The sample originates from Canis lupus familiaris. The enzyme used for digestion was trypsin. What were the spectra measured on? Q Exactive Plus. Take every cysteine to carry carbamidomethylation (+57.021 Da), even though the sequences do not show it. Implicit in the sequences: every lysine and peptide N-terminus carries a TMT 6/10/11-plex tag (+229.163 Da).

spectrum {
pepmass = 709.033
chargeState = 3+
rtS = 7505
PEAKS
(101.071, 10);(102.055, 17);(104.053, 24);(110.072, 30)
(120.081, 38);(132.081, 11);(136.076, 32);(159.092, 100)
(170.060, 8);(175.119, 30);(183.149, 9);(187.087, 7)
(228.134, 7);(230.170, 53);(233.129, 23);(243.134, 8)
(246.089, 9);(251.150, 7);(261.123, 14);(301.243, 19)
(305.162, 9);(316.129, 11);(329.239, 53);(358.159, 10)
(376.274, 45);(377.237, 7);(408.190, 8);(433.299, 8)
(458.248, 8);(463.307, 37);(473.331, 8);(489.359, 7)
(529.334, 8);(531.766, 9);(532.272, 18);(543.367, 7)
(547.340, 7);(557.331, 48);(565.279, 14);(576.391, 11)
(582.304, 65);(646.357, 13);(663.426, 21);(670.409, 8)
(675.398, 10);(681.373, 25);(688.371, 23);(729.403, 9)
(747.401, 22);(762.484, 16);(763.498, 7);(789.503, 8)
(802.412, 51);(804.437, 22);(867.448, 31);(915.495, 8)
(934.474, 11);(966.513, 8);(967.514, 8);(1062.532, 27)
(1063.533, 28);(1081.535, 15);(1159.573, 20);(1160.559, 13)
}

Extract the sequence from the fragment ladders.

The neutral mass is 2124.077 Da for the 3+ precursor at m/z 709.033.

y ions, from the C-terminus, starting at water plus a proton (19.018):
y1 175.119: +156.101 = R
y(n) 582.304: +407.185 = an unread stretch
y(n) 681.373: +99.069 = V
y(n) 867.448: +186.075 = W
y(n) 966.513: +99.065 = V
y(n) 1081.535: +115.022 = D
The last y ion falls 1043.55 short of MH+, which corresponds to an unread stretch

b ions, from the N-terminus, starting at a proton (1.007):
b1 329.239: +328.232 = V with the terminal +229.16
b3 557.331: +228.092 = a mass that would fit D + L/I, or E + V, or M + P, or N + N
b4 688.371: +131.040 = M
b5 802.412: +114.041 = N
b6 915.495: +113.083 = L/I
b8 1159.573: +244.078 = a mass that would fit D + E, or M(+15.99) + P

Across the two ladders, b 915.495 to the complement of y 1081.535: 129.06 = E

Together the steps give V[228.092]MNLEDVWV[407.185]R, with each open stretch written as its mass. I and L are not distinguished.

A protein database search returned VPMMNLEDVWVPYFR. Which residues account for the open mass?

Gap 228.092 -> PM (228.093)
Gap 407.185 -> PYF (407.185)
Peptide mass: 2124.074 Da (calculated).

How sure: 0.99
Assigned peaks: {"E immonium": 102.055, "M immonium": 104.053, "F immonium": 120.081, "Y immonium": 136.076, "W immonium": 159.092, "y1": 175.119, "int. NL": 228.134, "whole tag": 230.170, "int. PY-CO": 233.129, "y3++": 243.134, "int. MN": 246.089, "int. PY": 261.123, "a1": 301.243, "y2-NH3": 305.162, "b1": 329.239, "int. LED": 358.159, "int. PYF": 408.190, "a3": 529.334, "y8-H2O++": 532.272, "b3": 557.331, "y4-NH3": 565.279, "y4": 582.304, "y5": 681.373, "b4": 688.371, "b5": 802.412, "y6": 867.448, "b6": 915.495, "y7": 966.513, "y7 iso1": 967.514, "y8-H2O": 1063.533, "y8": 1081.535, "b8": 1159.573}
Apparently also in the isolation window: DSITTWEILAVSLSK, charge 3, m/z 707.74; its peaks: y1 376.274, y2 463.307, y3 576.391, b4 646.357, y4 663.426, b7 1062.532